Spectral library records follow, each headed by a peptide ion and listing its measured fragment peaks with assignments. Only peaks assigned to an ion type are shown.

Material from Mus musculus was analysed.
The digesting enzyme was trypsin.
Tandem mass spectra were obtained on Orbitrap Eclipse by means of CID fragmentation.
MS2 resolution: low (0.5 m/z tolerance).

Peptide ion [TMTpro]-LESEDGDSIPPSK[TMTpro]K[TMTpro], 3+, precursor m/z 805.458
Masse 418.4, Int. 2 "b1"
Masse 451.5, Int. 3 "y1"
Masse 547.5, Int. 4 "b2"
Masse 583.1, Int. 100 "y5^2"
Masse 639.4, Int. 4 "y6^2"
Masse 683.1, Int. 14 "y7^2"
Masse 763.5, Int. 5 "b4"
Masse 769.2, Int. 9 "y9^2"
Masse 878.5, Int. 9 "b5"
Masse 879.5, Int. 2 "b5 M+1"
Masse 934.7, Int. 3 "y12^2"
Masse 935.6, Int. 3 "b6"
Masse 982.7, Int. 3 "b13^2"
Masse 999.0, Int. 3 "y13^2"
Masse 1050.6, Int. 15 "b7"
Masse 1051.5, Int. 2 "b7 M+1"
Masse 1067.7, Int. 4 "y4"
Masse 1119.5, Int. 12 "b8-H2O"
Masse 1120.5, Int. 3 "b8-H2O M+1"
Masse 1137.7, Int. 11 "b8"
Masse 1138.7, Int. 1 "b8 M+1"
Masse 1164.9, Int. 39 "y5"
Masse 1166.1, Int. 2 "y5 M+1"
Masse 1250.7, Int. 30 "b9"
P(correct): 99%